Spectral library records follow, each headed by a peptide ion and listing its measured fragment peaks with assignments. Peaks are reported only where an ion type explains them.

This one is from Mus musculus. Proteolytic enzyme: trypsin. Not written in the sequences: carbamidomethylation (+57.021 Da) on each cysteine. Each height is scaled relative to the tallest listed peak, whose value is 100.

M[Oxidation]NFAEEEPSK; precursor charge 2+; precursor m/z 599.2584
120.0808 18 imm(F)
129.1022 42 y1-H2O
130.0866 14 y1-NH3
147.1127 34 y1
198.0877 13 b2-CH4SO
234.1455 16 y2
245.0587 17 b2-NH3
262.0854 50 b2
313.1863 10 y3-H2O
331.1968 100 y3
345.1545 10 b3-CH4SO
392.1266 9 b3-NH3
409.1540 27 b3
442.2307 17 y4-H2O
460.2409 13 y4
589.2835 16 y5
700.3151 12 y6-H2O
718.3236 30 y6
789.3623 62 y7
936.4314 33 y8
1050.4674 12 y9
Probability correct: 0.99

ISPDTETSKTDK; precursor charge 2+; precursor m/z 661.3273
129.1022 16 y1-H2O
130.0859 4 y1-NH3
147.1126 7 y1
157.0958 3 internal SP-CO
173.1285 15 a2
185.0914 8 internal SP
201.1232 12 b2
213.0868 21 internal PD
300.1180 4 internal SPD
314.1327 5 internal PDT
363.1863 6 y3
455.2276 4 y8 2+
491.2840 3 y4
552.2634 22 y10-H2O 2+
561.2691 100 y10 2+
578.3133 6 y5
595.7757 3 y11-H2O 2+
604.7857 32 y11 2+
679.3604 13 y6
808.4058 9 y7
909.4506 24 y8
1024.4760 17 y9
1121.5312 27 y10
1208.5552 3 y11
Probability correct: 0.99

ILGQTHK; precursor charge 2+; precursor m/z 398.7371
110.0715 39 imm(H)
129.1023 36 y1-H2O
130.0864 8 y1-NH3
147.1128 13 y1
199.1803 71 a2
227.1752 13 b2
239.1139 7 internal TH
266.1610 10 y2-H2O
284.1711 20 y2
333.1874 17 y6-H2O 2+
342.1951 14 y6 2+
385.2196 13 y3
424.1932 11 internal GQTH
552.2891 12 y5-H2O
570.2988 100 y5
665.3753 7 y6-H2O
683.3834 61 y6
Probability correct: 0.99

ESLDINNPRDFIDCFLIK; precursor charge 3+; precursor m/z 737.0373
102.0555 23 a1
120.0810 100 imm(F)
129.1024 48 y1-H2O
130.0863 24 y1-NH3
147.1128 53 y1
173.1284 27 internal SL-CO
183.1129 11 internal SL-H2O
189.0870 27 a2
199.0712 36 b2-H2O
201.1233 42 internal SL
217.0814 25 b2
229.1178 29 internal LD
260.1972 36 y2
312.1548 33 b3-H2O
427.1823 53 b4-H2O
445.1994 12 b4
680.3837 24 y5
712.3737 46 y11 2+
769.3914 24 y12 2+
795.4070 14 y6
826.4168 84 y13 2+
882.9569 41 y14 2+
940.4758 69 y15 2+
997.0124 18 y16 2+
997.5142 26 y16 2+ isotope
Probability correct: 0.99